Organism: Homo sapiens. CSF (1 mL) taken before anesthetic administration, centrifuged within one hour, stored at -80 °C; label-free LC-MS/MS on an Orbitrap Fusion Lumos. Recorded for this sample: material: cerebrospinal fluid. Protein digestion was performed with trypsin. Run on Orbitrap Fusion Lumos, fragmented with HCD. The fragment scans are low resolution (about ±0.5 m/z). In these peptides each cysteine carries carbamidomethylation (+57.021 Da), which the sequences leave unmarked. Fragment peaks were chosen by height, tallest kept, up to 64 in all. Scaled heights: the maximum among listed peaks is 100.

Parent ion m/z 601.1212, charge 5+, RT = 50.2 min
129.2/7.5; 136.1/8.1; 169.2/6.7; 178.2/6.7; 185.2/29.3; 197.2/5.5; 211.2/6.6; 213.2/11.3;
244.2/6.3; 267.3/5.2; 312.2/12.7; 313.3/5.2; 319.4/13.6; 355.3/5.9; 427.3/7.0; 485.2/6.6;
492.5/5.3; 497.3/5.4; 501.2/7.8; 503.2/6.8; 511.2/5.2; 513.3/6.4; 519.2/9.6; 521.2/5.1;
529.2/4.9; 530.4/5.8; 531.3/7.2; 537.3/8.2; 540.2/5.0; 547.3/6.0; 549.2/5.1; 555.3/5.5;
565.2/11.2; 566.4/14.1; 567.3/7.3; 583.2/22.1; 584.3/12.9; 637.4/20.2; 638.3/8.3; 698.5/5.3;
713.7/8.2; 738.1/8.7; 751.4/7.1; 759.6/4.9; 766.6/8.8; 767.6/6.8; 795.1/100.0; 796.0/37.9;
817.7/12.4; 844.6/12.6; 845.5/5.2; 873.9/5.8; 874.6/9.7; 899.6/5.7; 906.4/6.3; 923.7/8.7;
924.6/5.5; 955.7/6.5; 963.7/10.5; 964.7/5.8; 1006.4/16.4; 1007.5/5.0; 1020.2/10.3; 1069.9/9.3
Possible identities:
#1 VLQ[+0.9840]IEKEGAIHREELVYELNPLDHR 0.85
Chemical formula: C133H213N37O42 | Matched intensity: 30% | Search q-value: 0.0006 | Measured neutral mass: 3000.570 Da | Order not shown by the fragments: V1-L2, Q3-E14, L22-D23, H24-R25
Fragment ions:
y2+	312.2
y4+	540.2
y5+	637.4
y5++	319.4
y6+	751.4
y8++	497.3
b2+	213.2
b14++	817.7
b15+++	583.2
b16++	923.7
b18++	1069.9
b18+++	713.7
b5-H2O+	566.4
a2+	185.2
immonium Y	136.1
y5+ 13C	638.3